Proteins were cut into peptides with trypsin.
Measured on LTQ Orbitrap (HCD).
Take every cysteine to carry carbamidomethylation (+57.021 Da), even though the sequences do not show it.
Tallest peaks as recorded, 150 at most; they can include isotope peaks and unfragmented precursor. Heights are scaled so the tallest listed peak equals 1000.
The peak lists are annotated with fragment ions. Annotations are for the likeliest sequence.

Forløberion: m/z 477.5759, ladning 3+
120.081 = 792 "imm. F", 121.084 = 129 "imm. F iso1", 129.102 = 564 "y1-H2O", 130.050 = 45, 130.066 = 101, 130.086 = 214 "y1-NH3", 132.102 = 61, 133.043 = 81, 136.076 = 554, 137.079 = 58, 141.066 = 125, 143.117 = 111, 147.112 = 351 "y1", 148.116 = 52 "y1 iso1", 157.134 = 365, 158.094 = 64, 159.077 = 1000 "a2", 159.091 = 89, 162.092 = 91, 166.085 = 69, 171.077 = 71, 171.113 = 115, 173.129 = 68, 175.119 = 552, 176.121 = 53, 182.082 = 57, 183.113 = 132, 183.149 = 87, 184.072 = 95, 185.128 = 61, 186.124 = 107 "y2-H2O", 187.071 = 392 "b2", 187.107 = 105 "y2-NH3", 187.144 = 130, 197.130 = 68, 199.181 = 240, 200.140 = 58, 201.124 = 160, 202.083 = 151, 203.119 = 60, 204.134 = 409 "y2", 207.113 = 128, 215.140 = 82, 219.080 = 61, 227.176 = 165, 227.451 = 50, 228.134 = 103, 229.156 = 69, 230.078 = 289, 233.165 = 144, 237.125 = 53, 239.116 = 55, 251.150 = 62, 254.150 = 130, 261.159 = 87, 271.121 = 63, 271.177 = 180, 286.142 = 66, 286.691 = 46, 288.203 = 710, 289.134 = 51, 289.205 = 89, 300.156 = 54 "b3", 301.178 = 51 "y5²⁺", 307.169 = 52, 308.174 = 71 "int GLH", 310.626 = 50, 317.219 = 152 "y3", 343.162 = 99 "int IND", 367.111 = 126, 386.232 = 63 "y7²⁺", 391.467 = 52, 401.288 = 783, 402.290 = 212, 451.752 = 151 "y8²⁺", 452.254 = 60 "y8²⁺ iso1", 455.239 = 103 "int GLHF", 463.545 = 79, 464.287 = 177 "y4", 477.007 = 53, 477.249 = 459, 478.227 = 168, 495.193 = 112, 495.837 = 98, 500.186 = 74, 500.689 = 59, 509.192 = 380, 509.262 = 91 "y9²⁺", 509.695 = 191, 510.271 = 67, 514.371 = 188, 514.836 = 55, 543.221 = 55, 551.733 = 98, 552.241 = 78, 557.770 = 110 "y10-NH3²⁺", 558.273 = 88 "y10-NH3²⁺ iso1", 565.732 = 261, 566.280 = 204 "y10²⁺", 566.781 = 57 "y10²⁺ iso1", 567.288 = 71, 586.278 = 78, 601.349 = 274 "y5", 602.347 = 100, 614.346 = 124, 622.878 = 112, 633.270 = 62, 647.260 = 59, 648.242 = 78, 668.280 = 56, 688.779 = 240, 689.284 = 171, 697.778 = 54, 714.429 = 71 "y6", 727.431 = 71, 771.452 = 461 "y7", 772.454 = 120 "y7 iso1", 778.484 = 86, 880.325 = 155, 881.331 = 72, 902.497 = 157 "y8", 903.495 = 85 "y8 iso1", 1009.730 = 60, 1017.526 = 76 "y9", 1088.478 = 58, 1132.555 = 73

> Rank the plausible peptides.
DAINDMGLHFLGK, 99%

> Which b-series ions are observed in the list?
b2 and b3.

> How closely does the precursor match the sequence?
Error +2.4 ppm vs. calculated m/z 477.5747.

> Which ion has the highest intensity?
m/z 159.077 is due to a2, that is, the first 2 residues (DA), charge 1+, minus CO.